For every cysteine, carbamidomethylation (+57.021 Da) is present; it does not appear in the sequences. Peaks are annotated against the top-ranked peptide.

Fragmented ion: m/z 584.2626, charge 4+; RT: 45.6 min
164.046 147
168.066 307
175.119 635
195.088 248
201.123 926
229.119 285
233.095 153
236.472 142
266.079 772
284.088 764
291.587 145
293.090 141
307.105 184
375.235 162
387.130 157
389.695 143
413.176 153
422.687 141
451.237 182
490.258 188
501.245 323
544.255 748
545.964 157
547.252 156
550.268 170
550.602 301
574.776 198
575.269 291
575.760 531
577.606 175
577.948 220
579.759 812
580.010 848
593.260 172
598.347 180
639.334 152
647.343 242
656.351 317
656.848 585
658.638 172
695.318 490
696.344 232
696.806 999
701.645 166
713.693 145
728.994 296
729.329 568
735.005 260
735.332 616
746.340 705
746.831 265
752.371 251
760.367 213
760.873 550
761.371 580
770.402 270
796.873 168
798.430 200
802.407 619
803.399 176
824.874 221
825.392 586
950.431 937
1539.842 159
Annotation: 175.119 = y1, 647.343 = y5, 389.695 = y6^2, 950.431 = y8, 544.255 = y9^2, 696.806 = y12^2, 746.340 = y13^2, 796.873 = y14^2, 735.005 = y19^3, 233.095 = b2, 760.367 = y6-H2O, 761.371 = y6-NH3, 413.176 = b7-H2O^2, 579.759 = p-H2O^4, 580.010 = p-NH3^4
Rank 1: MTEKDHTVSSMHGDMSQKER (99%)
Calculated monoisotopic mass: 2333.0198 Da
Explained intensity: 34%
Cleavages seen: 10 of 19
Species: Nematostella vectensis
Stretches of unproven order: E3-H6, S9-M11, G13-D14, S16-E19

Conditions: The material is from Nematostella vectensis. Digestion of the proteins employed trypsin. Instrument: Q Exactive; fragmentation: HCD.